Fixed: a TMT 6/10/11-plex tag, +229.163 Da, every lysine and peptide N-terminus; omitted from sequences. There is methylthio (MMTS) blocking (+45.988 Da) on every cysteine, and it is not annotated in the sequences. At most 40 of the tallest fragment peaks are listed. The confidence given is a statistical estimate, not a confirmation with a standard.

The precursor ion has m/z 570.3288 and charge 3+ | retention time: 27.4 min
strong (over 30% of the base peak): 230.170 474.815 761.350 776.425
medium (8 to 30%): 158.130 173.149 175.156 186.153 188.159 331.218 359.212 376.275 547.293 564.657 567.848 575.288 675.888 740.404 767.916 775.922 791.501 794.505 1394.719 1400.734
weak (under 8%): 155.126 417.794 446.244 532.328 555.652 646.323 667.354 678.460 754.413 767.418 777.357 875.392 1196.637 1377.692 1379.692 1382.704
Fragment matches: {"376.275": "y1", "417.794": "y3++", "474.815": "y4++", "532.328": "y5++", "567.848": "y6++", "675.888": "y8++", "359.212": "b1", "446.244": "b2", "575.288": "b3", "646.323": "b4", "761.350": "b5", "875.392": "b6", "667.354": "b8++", "331.218": "a1", "547.293": "a3", "564.657": "p-NH3+++", "230.170": "whole tag"}
Sequence: ESEADNTKK
Certainty: 0.99
Modified residues: only the fixed ones
Calculated mass: 1707.9612 Da
Share of listed intensity explained: 54%
Bonds covered: 7 of 8
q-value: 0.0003
Species: Oryctolagus cuniculus
Precursor neutral mass: 1707.965 Da

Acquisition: Species: Oryctolagus cuniculus. Conditions of this sample: strain: New Zealand White; material: left ventricular myocardium; tmt channels: daunorubicin-treated and saline control, 3 animals each. Protease used: trypsin. Precursors were fragmented using HCD; instrument: Q Exactive.